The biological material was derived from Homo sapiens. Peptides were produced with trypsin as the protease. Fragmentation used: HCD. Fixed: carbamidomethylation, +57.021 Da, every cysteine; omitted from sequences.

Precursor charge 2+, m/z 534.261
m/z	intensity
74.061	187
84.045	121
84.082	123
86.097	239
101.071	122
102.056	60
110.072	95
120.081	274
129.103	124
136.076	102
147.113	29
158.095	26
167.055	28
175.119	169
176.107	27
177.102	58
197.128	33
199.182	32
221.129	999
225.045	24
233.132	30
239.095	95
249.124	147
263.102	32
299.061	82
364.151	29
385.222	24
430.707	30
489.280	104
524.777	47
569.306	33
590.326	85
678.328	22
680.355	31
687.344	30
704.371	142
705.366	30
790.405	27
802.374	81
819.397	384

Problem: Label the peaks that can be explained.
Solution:
| m/z | ion |
|---|---|
| 175.119 | y1 +R |
| 489.280 | y4 +SNL |
| 590.326 | y5 +T |
| 704.371 | y6 +N |
| 819.397 | y7 +N[Deamidated] |
| 249.124 | b2 +TF |
| 364.151 | b3 +N[Deamidated] |
| 158.095 | y1-NH3 |
| 385.222 | y3-NH3 |
| 687.344 | y6-NH3 |
| 802.374 | y7-NH3 |
| 74.061 | a1 |
| 221.129 | a2 |
| 263.102 | int. FN[Deamidated] |
| 86.097 | L/I immonium |
| 120.081 | F immonium |

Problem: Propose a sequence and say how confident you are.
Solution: TFN[Deamidated]NTSNLR
Est. probability: 0.99

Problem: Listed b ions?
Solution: b2 and b3.

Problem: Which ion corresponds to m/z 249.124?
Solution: The peak at m/z 249.124 is assigned to b2, which represents the first 2 residues (TF), charge 1+.

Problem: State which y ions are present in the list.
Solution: y1, y4, y5, y6 and y7.

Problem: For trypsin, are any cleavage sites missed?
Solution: Zero missed sites.